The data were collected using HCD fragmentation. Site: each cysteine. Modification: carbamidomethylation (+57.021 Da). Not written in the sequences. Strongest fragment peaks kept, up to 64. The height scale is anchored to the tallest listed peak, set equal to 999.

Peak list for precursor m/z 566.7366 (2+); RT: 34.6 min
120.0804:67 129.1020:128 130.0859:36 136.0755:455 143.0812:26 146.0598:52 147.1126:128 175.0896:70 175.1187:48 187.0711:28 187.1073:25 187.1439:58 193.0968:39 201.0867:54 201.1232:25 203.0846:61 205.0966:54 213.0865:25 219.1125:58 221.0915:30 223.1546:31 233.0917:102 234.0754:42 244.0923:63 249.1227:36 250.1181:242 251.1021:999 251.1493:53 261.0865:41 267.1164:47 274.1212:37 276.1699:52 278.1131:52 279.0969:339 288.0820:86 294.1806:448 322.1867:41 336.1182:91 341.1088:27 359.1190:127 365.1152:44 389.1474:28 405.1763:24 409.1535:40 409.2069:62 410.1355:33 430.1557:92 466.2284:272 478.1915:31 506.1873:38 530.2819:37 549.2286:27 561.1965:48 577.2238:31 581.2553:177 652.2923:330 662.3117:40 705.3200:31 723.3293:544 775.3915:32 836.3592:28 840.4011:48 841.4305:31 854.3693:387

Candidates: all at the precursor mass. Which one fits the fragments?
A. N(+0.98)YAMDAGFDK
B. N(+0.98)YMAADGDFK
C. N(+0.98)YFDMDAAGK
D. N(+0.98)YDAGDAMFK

Option B, N(+0.98)YMAADGDFK. The number of matched b and y ions is 6 for A, 10 for B, 3 for C and 4 for D.

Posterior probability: 98%
Fragment ions:
  147.1126 y1
  294.1806 y2
  409.2069 y3
  466.2284 y4
  581.2553 y5
  652.2923 y6
  723.3293 y7
  854.3693 y8
  279.0969 b2
  410.1355 b3
  129.1020 y1-18
  130.0859 y1-17
  276.1699 y2-18
  705.3200 y7-18
  836.3592 y8-18
  261.0865 b2-18
  251.1021 a2
  143.0812 internal-AA
  175.0896 internal-MA-28
  187.0711 internal-AD
  203.0846 internal-MA
  244.0923 internal-ADG
  274.1212 internal-MAA
  288.0820 internal-DGD
  359.1190 internal-ADGD
  389.1474 internal-MAAD
  120.0804 Imm-F
  136.0755 Imm-Y